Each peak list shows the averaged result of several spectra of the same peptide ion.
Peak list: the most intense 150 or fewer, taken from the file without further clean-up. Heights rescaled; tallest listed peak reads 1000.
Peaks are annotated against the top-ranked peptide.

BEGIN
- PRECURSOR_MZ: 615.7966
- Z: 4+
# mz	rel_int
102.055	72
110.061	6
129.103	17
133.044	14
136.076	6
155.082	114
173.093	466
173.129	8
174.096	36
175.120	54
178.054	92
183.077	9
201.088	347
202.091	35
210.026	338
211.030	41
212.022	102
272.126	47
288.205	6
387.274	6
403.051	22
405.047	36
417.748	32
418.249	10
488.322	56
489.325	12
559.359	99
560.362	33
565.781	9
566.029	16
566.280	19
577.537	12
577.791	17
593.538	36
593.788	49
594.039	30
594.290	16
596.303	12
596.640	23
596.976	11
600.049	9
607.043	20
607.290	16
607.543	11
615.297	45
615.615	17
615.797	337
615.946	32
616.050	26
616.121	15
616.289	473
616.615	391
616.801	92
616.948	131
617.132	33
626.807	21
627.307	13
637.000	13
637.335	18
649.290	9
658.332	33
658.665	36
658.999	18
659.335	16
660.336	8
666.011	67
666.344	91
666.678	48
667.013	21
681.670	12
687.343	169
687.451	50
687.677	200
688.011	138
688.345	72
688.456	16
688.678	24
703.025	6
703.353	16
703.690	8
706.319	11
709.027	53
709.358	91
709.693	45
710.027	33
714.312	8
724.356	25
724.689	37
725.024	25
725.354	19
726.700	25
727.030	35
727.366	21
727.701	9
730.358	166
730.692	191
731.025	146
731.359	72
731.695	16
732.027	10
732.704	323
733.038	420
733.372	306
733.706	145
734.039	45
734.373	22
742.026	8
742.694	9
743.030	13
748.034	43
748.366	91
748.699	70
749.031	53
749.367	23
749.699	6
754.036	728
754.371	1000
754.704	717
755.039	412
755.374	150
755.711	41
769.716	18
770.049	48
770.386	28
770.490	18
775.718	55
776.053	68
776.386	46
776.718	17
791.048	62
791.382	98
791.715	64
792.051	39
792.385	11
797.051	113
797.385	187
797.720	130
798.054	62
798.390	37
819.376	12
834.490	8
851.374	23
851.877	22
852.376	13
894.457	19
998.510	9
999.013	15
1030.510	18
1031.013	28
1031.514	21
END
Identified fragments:
175.120: y1 +R
288.205: y2 +I
387.274: y3 +V
488.322: y4 +T
559.359: y5 +A
687.451: y6 +K
834.490: y7 +M[Oxidation]
417.748: y7++
626.807: y10++ +C[Carbamidomethyl]EE
596.303: y14+++
658.332: y15+++ +W
1030.510: y16++ +S
687.343: y16+++
730.358: y17+++ +E
754.036: y18+++ +A
565.781: y18++++
797.051: y19+++ +E
201.088: b2 +AE
272.126: b3 +A
770.490: y7-CH4SO
998.510: y16-CH4SO++
183.077: b2-H2O
173.093: a2
615.797: prec++++
102.055: immonium E
133.044: immonium C(cam)
136.076: immonium Y
174.096: a2 iso1
202.091: b2 iso1
418.249: y7++ iso1
489.325: y4 iso1
560.362: y5 iso1
566.029: y18++++ iso1
566.280: y18++++ iso2
596.640: y14+++ iso1
596.976: y14+++ iso2
616.050: prec++++ iso1
627.307: y10++ iso1
658.665: y15+++ iso1
658.999: y15+++ iso2
659.335: y15+++ iso3
687.677: y16+++ iso1
688.011: y16+++ iso2
688.345: y16+++ iso3
730.692: y17+++ iso1
731.025: y17+++ iso2
731.359: y17+++ iso3
754.371: y18+++ iso1
754.704: y18+++ iso2
755.039: y18+++ iso3
797.385: y19+++ iso1
797.720: y19+++ iso2
798.054: y19+++ iso3
999.013: y16-CH4SO++ iso1
1031.013: y16++ iso1
1031.514: y16++ iso2
Call: AEAESWYRSKC[Carbamidomethyl]EEM[Oxidation]KATVIR [0.99]
PTMs: carbamidomethylation on C11 and oxidation on M14 | Intensity explained: 55% | Order taken from the database: Y7-K10, C11-E13

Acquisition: Sample organism: Homo sapiens. The method of fragmentation was HCD.